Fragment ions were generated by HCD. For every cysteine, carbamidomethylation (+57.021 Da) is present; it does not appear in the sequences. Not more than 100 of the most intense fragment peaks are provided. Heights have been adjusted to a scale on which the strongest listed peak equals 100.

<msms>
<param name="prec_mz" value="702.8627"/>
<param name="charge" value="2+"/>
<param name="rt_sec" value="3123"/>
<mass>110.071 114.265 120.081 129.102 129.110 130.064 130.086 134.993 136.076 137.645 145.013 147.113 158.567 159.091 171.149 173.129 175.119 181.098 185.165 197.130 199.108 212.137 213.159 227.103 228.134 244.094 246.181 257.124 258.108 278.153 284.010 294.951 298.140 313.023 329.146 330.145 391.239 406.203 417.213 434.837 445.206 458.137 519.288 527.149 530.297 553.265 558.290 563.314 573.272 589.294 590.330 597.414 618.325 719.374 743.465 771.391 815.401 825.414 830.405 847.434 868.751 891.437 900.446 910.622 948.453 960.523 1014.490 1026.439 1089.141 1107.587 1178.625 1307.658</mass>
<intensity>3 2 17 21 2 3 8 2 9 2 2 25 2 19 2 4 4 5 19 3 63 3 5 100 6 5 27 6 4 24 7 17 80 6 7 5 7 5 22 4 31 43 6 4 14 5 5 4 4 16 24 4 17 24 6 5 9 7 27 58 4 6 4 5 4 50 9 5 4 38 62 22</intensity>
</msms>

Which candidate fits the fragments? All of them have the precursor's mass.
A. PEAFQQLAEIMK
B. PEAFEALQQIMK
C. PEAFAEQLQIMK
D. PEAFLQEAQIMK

PEAFLQEAQIMK (D). Matching b and y ions: 12 for A, 12 for B, 12 for C and 17 for D.

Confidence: 99%
Fragment ions:
* 227.10 = b2
* 298.14 = b3
* 199.11 = a2
* 1178.63 = y10
* 847.43 = y7
* 960.52 = y8
* 1107.59 = y9
* 445.21 = b4
* 830.41 = y7-NH3
* 147.11 = y1
* 590.33 = y5
* 719.37 = y6
* 278.15 = y2
* 1307.66 = y11
* 417.21 = a4
* 129.10 = y1-H2O
* 120.08 = imm(F)
* 530.30 = a5
* 815.40 = b7
* 1014.49 = b9
* 130.09 = y1-NH3
* 391.24 = y3
* 329.15 = int QEA
* 519.29 = y4
* 558.29 = b5
* 258.11 = int QE